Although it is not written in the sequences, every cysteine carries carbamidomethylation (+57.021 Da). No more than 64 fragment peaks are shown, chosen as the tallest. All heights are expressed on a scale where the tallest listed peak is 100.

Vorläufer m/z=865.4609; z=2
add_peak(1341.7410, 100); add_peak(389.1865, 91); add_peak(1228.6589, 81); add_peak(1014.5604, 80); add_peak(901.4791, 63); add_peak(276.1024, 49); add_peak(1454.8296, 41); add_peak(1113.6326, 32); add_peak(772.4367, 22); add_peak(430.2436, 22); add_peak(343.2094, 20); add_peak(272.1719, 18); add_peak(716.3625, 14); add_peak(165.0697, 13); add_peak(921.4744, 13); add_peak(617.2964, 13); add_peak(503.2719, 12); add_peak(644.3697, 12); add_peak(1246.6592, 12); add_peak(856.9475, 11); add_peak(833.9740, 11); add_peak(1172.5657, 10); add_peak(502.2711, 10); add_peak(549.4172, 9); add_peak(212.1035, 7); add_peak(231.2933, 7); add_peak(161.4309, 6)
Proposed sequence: M(ox)QIIDVIEQTISAPR 0.99
Formula: C74H128N20O25S
Matched intensity: 88%
Bond coverage: 11 of 14
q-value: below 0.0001
Species: Ferrimicrobium acidiphilum
Neutral mass: 1728.907 Da
Fragment assignments:
ion	m/z
b2-CH4SO	212.1035
y2	272.1719
b2	276.1024
y3	343.2094
b3	389.1865
y4	430.2436
b4	502.2711
b5	617.2964
y6	644.3697
b6	716.3625
y7	772.4367
precursor-NH3^2	856.9475
y8	901.4791
y9	1014.5604
y10	1113.6326
y11	1228.6589
y12	1341.7410
y13	1454.8296

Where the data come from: The sample comes from Ferrimicrobium acidiphilum DSM 19497. Conditions of this sample: strain: DSM 19497; material: cells. Proteins were cut into peptides with trypsin. Fragment spectra were generated by HCD and measured on Orbitrap Fusion.